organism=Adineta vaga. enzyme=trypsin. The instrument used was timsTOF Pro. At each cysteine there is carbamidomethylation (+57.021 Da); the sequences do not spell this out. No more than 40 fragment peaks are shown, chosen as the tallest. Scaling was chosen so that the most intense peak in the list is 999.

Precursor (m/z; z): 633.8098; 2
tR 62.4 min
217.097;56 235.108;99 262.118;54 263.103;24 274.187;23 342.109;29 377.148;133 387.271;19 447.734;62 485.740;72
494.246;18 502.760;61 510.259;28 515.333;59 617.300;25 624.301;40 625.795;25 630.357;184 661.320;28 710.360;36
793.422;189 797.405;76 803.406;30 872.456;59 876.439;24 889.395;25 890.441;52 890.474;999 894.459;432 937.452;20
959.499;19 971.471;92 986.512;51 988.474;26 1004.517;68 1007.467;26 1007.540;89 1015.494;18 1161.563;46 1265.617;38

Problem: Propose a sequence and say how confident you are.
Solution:
- DFNPYDQLVR | very strong, 99%

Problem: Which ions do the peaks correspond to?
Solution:
y2	274.187
y3	387.271
y4	515.333
y5	630.357
y6	793.422
y7	890.474
y8	1004.517
y8 2+	502.760
b2	263.103
b3	377.148
y7-H2O	872.456
y8-H2O	986.512
y8-NH3 2+	494.246
a2	235.108
int. FN	262.118

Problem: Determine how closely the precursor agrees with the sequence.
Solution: The calculated m/z is 633.8093, so the error is +0.8 ppm.

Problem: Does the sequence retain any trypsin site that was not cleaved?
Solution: No.

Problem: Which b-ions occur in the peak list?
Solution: b2 and b3.